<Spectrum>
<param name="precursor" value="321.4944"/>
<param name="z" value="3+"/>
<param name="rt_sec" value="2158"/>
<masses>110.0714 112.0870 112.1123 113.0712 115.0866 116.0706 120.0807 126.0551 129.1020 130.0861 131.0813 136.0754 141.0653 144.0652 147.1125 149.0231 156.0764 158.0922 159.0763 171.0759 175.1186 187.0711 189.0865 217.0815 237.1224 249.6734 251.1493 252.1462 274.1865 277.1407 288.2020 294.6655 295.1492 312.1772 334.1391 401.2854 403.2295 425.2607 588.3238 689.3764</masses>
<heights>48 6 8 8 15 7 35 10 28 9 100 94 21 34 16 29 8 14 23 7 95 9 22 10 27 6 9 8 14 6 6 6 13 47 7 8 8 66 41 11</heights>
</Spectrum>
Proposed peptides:
* GMWYLHR: high, 98%
Cleavages seen: 4 of 6
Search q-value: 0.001
Measured neutral mass: 961.461 Da
What each peak is: Imm-H at 110.0714; Imm-R-NH3 at 112.0870; Imm-Y at 136.0754; y1-NH3 at 158.0922; y1 at 175.1186; int(LH) at 251.1493; y4++ at 294.6655; y2-NH3 at 295.1492; y2 at 312.1772; y3 at 425.2607; y4 at 588.3238

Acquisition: Material from Arabidopsis thaliana was analysed. Experimental condition: genotype: FER-GFP transgenic; treatment: FER-GFP pull-down. Protein cleavage by trypsin. Instrument used: Q Exactive Plus. Fragmentation used: HCD.